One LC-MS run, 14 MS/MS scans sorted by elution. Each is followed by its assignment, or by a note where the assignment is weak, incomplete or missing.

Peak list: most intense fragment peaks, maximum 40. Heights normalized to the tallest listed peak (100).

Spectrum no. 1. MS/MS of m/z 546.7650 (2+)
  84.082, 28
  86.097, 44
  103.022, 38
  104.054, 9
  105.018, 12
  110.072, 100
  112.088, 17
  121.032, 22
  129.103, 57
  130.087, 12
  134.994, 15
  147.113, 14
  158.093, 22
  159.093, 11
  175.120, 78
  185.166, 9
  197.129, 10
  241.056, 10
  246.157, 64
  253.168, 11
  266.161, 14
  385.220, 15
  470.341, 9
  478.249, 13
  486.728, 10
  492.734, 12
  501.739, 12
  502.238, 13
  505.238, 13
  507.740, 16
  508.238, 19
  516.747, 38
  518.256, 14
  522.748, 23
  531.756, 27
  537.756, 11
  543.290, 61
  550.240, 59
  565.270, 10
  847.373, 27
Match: no confident match
Neutral mass: 1091.515 Da

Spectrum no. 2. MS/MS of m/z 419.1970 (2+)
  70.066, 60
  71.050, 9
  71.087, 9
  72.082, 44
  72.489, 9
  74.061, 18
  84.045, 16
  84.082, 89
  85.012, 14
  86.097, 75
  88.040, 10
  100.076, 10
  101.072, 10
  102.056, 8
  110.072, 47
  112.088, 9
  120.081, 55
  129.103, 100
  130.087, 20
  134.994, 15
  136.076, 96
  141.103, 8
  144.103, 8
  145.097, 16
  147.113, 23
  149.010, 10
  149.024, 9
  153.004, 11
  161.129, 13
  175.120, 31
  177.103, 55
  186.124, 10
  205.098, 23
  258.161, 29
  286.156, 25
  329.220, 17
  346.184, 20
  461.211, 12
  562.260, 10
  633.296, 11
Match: GFATDGGGR
Est. probability: 90%
PTMs: none; Backbone bonds with an ion: 5 of 8; Neutral mass: 836.379 Da; Order taken from the database: G1-F2
Fragment assignments:
* 74.061 = immonium T
* 88.040 = immonium D
* 112.088 = immonium R-NH3
* 120.081 = immonium F
* 175.120 = y1
* 177.103 = a2
* 205.098 = b2
* 346.184 = y4
* 461.211 = y5
* 562.260 = y6
* 633.296 = y7

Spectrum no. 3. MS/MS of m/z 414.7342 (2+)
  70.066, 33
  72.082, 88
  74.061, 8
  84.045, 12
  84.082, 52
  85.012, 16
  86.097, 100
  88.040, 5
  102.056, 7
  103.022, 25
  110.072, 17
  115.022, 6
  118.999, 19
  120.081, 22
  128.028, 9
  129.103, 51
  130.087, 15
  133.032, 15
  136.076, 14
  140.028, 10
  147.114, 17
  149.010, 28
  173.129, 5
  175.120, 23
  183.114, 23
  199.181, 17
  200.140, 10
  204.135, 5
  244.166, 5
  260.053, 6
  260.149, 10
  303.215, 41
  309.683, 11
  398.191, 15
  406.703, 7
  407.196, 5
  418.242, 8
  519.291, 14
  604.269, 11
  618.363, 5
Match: [-17.0265]-QVVTDKR
Est. probability: 85%
Other candidates: another sequence or form - 15%
PTMs: cyclisation to pyroglutamate on the N-terminus; Backbone bonds with an ion: 5 of 6; Neutral mass: 827.454 Da; Order taken from the database: Q1-V2
Fragment assignments:
* 72.082 = immonium V
* 74.061 = immonium T
* 84.045 = a1
* 84.082 = immonium K-NH3
* 88.040 = immonium D
* 175.120 = y1
* 183.114 = a2
* 260.149 = y4++
* 303.215 = y2
* 309.683 = y5++
* 418.242 = y3
* 519.291 = y4
* 618.363 = y5

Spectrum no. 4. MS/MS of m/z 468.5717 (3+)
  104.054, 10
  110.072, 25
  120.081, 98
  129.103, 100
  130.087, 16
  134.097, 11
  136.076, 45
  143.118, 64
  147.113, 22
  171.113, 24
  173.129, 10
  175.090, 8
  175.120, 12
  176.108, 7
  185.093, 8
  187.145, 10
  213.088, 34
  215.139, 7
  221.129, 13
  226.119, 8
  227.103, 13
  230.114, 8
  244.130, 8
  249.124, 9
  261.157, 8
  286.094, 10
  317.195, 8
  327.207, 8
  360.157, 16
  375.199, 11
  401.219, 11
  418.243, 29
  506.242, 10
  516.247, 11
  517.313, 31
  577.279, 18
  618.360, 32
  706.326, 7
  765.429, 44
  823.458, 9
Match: LKPDFPEAMNNK
Est. probability: 98%
PTMs: none; Backbone bonds with an ion: 6 of 11; Neutral mass: 1402.693 Da; Order taken from the database: L1-P6
Fragment assignments:
* 104.054 = immonium M
* 120.081 = immonium F
* 129.103 = y1-H2O
* 130.087 = y1-NH3
* 147.113 = y1
* 244.130 = y2-NH3
* 261.157 = y2
* 360.157 = int. PDF
* 375.199 = y3
* 506.242 = y4
* 577.279 = y5
* 706.326 = y6

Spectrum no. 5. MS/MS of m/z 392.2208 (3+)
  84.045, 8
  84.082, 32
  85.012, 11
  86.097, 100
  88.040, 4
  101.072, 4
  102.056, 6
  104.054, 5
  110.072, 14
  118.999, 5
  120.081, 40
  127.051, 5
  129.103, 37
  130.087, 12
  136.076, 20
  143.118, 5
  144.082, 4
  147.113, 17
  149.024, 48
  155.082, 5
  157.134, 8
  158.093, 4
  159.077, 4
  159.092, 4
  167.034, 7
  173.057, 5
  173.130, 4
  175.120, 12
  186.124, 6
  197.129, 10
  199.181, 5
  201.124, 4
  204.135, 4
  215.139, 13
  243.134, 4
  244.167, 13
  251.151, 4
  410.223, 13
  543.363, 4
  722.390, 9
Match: ELLPGEGKFGK
Est. probability: 75%
Other candidates: another sequence or form - 25%
Neutral mass: 1173.641 Da
Fragment assignments:
* 84.045 = immonium E-H2O
* 84.082 = immonium K-NH3
* 86.097 = immonium L/I
* 102.056 = a1
* 120.081 = immonium F
* 129.103 = y1-H2O
* 130.087 = y1-NH3
* 147.113 = y1
* 155.082 = int. PG
* 186.124 = y2-H2O
* 204.135 = y2
* 215.139 = a2
* 243.134 = b2
* 410.223 = y8++
* 722.390 = y7

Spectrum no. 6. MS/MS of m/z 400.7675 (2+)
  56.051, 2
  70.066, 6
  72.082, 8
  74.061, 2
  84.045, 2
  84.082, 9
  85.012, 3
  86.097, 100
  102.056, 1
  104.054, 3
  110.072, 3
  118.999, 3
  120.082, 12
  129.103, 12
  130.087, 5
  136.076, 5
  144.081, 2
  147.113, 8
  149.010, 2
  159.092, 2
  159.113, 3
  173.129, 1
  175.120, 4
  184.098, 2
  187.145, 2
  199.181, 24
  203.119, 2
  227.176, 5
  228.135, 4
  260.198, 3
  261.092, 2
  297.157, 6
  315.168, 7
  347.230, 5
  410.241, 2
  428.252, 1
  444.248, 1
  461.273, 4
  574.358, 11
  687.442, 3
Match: LLLNSLK
Est. probability: 95%
PTMs: none; Backbone bonds with an ion: 6 of 6; Neutral mass: 799.520 Da; Order taken from the database: none
Fragment assignments:
* 84.082 = immonium K-NH3
* 86.097 = immonium L/I
* 129.103 = y1-H2O
* 130.087 = y1-NH3
* 147.113 = y1
* 199.181 = a2
* 227.176 = b2
* 228.135 = int. LN
* 260.198 = y2
* 297.157 = int. LNS-H2O
* 315.168 = int. LNS
* 347.230 = y3
* 428.252 = int. LLNS
* 444.248 = y4-NH3
* 461.273 = y4
* 574.358 = y5
* 687.442 = y6

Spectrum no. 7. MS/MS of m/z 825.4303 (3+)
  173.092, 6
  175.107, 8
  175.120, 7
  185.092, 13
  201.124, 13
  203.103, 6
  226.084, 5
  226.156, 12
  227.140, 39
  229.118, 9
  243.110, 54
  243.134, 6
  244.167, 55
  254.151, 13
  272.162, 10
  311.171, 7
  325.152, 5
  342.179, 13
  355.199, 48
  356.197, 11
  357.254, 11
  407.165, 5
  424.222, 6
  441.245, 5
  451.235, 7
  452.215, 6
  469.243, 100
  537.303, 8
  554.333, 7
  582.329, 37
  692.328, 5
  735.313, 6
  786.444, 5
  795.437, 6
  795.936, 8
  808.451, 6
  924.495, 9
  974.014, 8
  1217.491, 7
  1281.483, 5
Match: unidentified
Neutral mass: 2473.269 Da

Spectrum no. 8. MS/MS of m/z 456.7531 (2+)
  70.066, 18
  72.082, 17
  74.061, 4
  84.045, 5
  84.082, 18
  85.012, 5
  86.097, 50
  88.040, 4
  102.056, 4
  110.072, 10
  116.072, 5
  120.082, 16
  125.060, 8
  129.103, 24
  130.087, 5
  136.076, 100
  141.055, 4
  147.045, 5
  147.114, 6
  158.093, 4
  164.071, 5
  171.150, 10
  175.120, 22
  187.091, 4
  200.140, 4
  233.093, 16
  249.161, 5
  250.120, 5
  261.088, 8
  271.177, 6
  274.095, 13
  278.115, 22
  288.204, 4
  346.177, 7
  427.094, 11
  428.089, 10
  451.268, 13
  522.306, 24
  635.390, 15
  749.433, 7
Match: YNIAYIR
Est. probability: 95%
PTMs: none; Backbone bonds with an ion: 6 of 6; Neutral mass: 911.492 Da; Order taken from the database: none
Fragment assignments:
* 86.097 = immonium L/I
* 136.076 = immonium Y
* 158.093 = y1-NH3
* 175.120 = y1
* 250.120 = a2
* 261.088 = b2-NH3
* 271.177 = y2-NH3
* 278.115 = b2
* 288.204 = y2
* 451.268 = y3
* 522.306 = y4
* 635.390 = y5
* 749.433 = y6

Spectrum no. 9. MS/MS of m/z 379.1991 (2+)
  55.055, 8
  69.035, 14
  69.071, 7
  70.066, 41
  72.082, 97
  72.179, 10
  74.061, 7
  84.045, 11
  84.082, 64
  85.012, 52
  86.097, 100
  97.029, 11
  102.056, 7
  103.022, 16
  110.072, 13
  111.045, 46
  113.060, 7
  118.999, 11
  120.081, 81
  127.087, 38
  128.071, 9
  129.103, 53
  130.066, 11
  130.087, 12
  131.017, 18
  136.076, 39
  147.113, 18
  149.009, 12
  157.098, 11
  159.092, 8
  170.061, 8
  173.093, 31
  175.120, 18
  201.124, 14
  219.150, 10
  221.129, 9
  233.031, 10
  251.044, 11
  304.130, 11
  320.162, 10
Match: none found
Neutral mass: 756.384 Da

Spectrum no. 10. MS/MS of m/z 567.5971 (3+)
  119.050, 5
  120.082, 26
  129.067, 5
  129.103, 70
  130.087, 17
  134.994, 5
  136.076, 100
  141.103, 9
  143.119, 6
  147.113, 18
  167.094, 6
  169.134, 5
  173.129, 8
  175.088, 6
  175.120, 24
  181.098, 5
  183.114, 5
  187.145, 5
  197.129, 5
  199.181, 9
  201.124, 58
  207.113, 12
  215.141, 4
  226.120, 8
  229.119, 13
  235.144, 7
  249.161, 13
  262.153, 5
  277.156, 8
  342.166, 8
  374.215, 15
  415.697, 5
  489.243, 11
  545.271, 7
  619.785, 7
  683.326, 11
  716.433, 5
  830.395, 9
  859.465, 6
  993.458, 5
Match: not identified
Neutral mass: 1699.769 Da

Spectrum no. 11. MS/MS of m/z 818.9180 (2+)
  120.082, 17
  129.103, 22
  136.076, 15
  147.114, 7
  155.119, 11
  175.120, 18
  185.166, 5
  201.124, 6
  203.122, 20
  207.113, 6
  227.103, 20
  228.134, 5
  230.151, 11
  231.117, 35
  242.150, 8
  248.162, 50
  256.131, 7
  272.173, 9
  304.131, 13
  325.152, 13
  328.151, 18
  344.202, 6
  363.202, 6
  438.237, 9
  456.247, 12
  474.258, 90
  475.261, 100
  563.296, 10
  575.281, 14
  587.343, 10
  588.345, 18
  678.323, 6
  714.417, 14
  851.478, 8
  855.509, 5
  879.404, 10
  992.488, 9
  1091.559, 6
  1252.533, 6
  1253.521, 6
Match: unknown
Neutral mass: 1635.821 Da

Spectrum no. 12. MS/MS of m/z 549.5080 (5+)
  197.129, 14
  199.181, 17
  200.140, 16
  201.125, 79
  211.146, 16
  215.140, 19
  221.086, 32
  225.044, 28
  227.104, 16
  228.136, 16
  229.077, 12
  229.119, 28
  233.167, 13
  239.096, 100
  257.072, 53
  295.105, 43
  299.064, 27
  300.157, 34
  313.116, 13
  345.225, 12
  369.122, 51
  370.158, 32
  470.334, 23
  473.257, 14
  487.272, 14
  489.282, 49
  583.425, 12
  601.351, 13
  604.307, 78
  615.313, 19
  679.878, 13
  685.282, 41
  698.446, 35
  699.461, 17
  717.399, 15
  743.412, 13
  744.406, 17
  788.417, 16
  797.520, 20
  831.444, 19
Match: no reliable match
Neutral mass: 2742.504 Da

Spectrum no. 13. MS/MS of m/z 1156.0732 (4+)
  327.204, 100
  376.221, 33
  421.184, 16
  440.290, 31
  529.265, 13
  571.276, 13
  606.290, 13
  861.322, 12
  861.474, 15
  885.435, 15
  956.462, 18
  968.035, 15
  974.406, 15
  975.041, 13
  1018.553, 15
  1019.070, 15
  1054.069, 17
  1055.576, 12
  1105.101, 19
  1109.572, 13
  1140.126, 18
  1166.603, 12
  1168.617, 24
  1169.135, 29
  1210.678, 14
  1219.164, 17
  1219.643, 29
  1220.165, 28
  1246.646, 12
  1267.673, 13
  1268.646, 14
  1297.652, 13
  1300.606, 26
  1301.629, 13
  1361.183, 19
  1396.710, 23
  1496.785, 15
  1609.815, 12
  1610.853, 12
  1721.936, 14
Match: unknown
Neutral mass: 4620.264 Da

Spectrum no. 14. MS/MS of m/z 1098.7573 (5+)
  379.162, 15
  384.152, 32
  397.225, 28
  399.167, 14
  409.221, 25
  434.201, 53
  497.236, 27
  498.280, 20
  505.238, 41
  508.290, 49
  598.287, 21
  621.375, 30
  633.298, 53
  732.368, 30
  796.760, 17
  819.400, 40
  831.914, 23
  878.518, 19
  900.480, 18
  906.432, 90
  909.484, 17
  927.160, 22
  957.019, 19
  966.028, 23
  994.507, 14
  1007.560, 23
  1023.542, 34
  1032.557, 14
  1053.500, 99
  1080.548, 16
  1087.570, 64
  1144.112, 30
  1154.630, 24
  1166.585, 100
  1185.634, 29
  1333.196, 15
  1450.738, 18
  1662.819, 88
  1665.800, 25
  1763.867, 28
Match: unidentified
Neutral mass: 5488.750 Da

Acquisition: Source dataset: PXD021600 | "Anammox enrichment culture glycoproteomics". The study's record names Candidatus Kuenenia stuttgartensis and Candidatus Brocadia sapporoensis. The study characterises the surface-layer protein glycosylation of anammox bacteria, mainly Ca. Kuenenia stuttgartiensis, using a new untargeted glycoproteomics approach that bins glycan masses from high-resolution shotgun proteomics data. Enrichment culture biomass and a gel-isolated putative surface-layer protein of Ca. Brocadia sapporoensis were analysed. Sample details: material: enrichment culture biomass. Peptides were produced with trypsin as the protease. Fragmentation was carried out by HCD, with Q Exactive as the instrument.